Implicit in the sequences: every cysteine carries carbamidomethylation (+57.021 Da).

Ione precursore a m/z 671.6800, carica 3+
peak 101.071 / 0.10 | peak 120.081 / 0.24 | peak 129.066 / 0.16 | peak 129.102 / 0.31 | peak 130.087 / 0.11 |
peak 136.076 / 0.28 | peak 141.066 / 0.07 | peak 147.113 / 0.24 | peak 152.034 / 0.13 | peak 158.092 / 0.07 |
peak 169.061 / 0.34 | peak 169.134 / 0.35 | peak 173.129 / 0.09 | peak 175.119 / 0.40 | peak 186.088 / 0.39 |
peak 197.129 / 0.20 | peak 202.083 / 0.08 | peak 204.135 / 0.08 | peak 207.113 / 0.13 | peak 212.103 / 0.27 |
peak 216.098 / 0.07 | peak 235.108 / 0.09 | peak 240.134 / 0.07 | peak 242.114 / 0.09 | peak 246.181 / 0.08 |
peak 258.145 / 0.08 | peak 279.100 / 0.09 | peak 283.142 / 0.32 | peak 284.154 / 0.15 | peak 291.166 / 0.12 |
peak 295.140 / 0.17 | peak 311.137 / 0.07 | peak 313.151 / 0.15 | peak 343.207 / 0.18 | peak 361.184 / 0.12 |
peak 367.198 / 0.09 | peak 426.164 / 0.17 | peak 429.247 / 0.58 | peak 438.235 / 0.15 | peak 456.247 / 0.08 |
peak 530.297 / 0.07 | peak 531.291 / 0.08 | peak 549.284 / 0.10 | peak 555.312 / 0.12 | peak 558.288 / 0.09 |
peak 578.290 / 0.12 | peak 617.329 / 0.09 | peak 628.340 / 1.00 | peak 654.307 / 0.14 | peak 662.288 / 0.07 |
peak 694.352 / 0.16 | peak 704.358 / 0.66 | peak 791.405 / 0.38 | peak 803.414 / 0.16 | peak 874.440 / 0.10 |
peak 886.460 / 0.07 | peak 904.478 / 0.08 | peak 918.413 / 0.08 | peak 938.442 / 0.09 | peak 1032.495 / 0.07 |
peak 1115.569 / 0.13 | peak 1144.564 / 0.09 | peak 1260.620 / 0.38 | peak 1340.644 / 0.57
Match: GQPVSTAVSAPNTVSSTPGQK
Assignment confidence: 0.99
Mods: none; Calculated monoisotopic mass: 2012.0174 Da; Cleavages seen: 10 of 20; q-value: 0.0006; Species: Homo sapiens; Neutral mass: 2012.018 Da; Stretches of unproven order: G1-Q2, V4-A10, P11-N12, P18-Q20
Identified fragments:
| m/z | ion |
|---|---|
| 704.358 | y7 |
| 429.247 | y4 |
| 186.088 | b2 |
| 169.061 | b2-NH3 |
| 283.142 | b3 |
| 129.102 | y1-H2O |
| 147.113 | y1 |
| 295.140 | int PNT-H2O |
| 803.414 | y8 |
| 313.151 | int PNT |
| 1115.569 | y11 |
| 555.312 | int PVSTAV |
| 130.087 | y1-NH3 |
| 549.284 | y11-H2O²⁺ |
| 101.071 | Imm-Q |
| 617.329 | y6 |
| 558.288 | y11²⁺ |
| 456.247 | int PVSTA |
| 904.478 | y9 |
| 258.145 | y2-NH3 |
| 886.460 | y9-H2O |
| 530.297 | y5 |
| 158.092 | a2 |

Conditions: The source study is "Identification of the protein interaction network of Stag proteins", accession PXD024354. Taxonomy: Homo sapiens. Recorded for this sample: strain: HCT116 RAD21-mAID-mClover OsTIR1; material: chromatin-bound protein immunoprecipitate. The digesting enzyme was trypsin. What were the spectra measured on? Q Exactive. Fragments with a clear isotope pattern were recalculated as singly charged ions.